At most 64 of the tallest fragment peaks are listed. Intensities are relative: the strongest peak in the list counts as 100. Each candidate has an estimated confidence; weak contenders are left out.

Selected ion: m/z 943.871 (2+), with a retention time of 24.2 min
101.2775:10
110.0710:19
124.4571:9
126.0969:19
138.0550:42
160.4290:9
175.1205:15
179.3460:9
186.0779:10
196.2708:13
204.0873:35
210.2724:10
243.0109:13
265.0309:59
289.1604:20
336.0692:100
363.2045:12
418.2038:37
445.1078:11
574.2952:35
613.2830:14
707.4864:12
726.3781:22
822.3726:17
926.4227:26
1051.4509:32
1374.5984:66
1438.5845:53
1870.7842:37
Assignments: 175.1205: y1 +R, 289.1604: y2 +N, 418.2038: y3 +E, 574.2952: y5 +GV, 822.3726: y7 +TM(+15.99), 1051.4509: y9 +DN, 1438.5845: y13, 265.0309: b2 +C(+45.99)D, 336.0692: b3 +A
Matches:
- C(+45.99)DALGDSQDNTM(+15.99)GVENR (99%)
Modified residues: methylthio (MMTS) blocking on C1 and oxidation on M12 | Chemical formula: C70H115N23O32S3 | Monoisotopic mass: 1885.7241 Da | Backbone bonds with an ion: 9 of 16 | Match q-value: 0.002 | Observed mass: 1885.727 Da

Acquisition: The specimen is from Arabidopsis thaliana. Sample details: extract: anti-GFP immunoprecipitation. Digested with trypsin. Data acquired on Orbitrap Exploris 480.